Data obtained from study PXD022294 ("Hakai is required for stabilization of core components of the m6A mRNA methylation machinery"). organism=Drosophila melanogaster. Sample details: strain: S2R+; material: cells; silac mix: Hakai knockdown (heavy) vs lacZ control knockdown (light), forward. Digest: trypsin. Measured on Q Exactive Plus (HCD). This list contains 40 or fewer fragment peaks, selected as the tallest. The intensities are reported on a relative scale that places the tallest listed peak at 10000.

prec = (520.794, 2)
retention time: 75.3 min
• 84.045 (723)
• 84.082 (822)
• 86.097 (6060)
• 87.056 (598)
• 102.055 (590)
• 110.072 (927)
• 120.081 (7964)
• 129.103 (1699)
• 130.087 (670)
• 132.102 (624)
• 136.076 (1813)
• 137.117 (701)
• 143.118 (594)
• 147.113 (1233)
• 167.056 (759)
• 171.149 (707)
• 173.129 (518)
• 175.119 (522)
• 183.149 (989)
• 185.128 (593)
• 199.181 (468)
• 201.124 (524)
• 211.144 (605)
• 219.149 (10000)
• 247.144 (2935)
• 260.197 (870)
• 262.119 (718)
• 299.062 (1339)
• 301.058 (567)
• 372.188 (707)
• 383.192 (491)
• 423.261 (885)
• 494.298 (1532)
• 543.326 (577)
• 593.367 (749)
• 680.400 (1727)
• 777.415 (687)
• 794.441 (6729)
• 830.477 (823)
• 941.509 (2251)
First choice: VFNSVAYLK [firm, 99%]
Share of listed intensity explained: 79%
Observed mass: 1039.573 Da
Stretches of unproven order: none
Fragment matches: [(147.113, "y(1)"), (260.197, "y(2)"), (423.261, "y(3)"), (494.298, "y(4)"), (593.367, "y(5)"), (680.400, "y(6)"), (794.441, "y(7)"), (941.509, "y(8)"), (247.144, "b(2)"), (129.103, "y(1)-18"), (130.087, "y(1)-17"), (777.415, "y(7)-17"), (219.149, "a(2)"), (262.119, "internal FN"), (372.188, "internal NSVA"), (84.082, "Imm-K-17"), (86.097, "Imm-L/I"), (87.056, "Imm-N"), (120.081, "Imm-F"), (136.076, "Imm-Y")]